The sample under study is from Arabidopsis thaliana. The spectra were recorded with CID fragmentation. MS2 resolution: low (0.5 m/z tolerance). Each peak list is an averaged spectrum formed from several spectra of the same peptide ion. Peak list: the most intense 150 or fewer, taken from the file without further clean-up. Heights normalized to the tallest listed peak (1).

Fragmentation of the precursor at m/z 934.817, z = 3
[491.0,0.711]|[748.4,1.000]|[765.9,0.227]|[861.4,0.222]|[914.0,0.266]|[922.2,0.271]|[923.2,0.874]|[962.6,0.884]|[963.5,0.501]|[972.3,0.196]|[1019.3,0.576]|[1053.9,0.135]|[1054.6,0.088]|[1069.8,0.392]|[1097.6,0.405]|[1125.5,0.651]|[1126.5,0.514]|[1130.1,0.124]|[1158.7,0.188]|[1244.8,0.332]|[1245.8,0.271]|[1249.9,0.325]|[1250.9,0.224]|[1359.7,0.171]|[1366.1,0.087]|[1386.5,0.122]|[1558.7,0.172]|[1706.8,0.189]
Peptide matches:
* (itraq8)-HALGTITVFN(deam)GNFYTLTTGANER - 85%
* (itraq8)-HALGTITVFNGN(deam)FYTLTTGANER - 5%
Too few site-determining ions to place the modification firmly.
Backbone bonds with an ion: 9 of 22; Protein: PsbP-like protein 1, chloroplastic (PPL1, P82538); Order not fixed by the main ion series: H1-V8, Y14-T15, T17-N21, E22-R23
Ion assignments, assuming the first: 748.4 [y7]; 765.9 [b12(2+)]; 861.4 [y8]; 962.6 [y9 or b15-H2O(2+)]; 1019.3 [b16-H2O(2+)]; 1069.8 [b17-H2O(2+)]; 1097.6 [b8]; 1125.5 [y10]; 1126.5 [y10 isotope]; 1244.8 [b9]; 1245.8 [b9 isotope]; 1249.9 [b21(2+)]; 1359.7 [b10]; 1386.5 [y12]; 1558.7 [y14]